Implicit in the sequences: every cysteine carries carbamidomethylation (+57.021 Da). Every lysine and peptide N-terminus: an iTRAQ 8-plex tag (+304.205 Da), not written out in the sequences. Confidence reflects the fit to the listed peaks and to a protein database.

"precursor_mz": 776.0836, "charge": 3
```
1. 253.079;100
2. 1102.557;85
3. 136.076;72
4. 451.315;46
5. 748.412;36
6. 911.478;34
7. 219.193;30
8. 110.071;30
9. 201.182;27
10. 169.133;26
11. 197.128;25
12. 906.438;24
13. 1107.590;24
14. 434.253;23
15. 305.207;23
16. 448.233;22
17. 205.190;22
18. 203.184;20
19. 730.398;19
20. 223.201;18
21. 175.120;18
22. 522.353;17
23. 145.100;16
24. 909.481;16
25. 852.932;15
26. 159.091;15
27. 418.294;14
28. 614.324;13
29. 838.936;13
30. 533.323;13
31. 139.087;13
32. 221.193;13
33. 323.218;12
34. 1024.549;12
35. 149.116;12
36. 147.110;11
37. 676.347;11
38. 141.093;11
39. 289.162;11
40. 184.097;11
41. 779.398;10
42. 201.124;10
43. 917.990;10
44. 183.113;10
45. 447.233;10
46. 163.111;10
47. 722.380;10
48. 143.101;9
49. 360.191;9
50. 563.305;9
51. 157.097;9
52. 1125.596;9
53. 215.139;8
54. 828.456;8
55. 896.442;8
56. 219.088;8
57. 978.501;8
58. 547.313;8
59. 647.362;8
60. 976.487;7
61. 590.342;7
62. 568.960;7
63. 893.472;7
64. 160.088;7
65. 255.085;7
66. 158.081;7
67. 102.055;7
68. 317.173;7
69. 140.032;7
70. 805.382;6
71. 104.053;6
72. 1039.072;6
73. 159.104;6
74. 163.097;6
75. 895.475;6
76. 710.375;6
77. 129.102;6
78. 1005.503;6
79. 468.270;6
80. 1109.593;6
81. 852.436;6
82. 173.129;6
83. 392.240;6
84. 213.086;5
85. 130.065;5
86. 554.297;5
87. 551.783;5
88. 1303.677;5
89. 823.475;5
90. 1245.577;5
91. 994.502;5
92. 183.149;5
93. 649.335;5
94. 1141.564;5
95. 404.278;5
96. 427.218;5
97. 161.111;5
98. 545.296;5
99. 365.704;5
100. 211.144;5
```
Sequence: EVGGTYITVPVTELDLCR (secure, 99%)
PTMs: only the fixed ones | Calculated mass: 2325.2193 Da | Bonds covered: 15 of 17 | Order not shown by the fragments: L14-D15, L16-C17
Peak assignments: 175.120 (y1), 448.233 (y3), 676.347 (y5), 805.382 (y6), 906.438 (y7), 1005.503 (y8), 1102.557 (y9), 551.783 (y9^2), 434.253 (b1), 533.323 (b2), 590.342 (b3), 647.362 (b4), 748.412 (b5), 911.478 (b6), 1024.549 (b7), 1125.596 (b8), 730.398 (b5-H2O), 893.472 (b6-H2O), 1107.590 (b8-H2O), 427.218 (int. PVTE), 102.055 (E immonium), 136.076 (Y immonium)

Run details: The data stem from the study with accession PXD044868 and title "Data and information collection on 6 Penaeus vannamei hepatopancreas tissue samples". The origin of the sample is Penaeus vannamei. Recorded for this sample: material: hepatopancreas; treatment: white spot syndrome virus infection; time: 12 h post infection. Digested with trypsin. Source instrument: Q Exactive HF.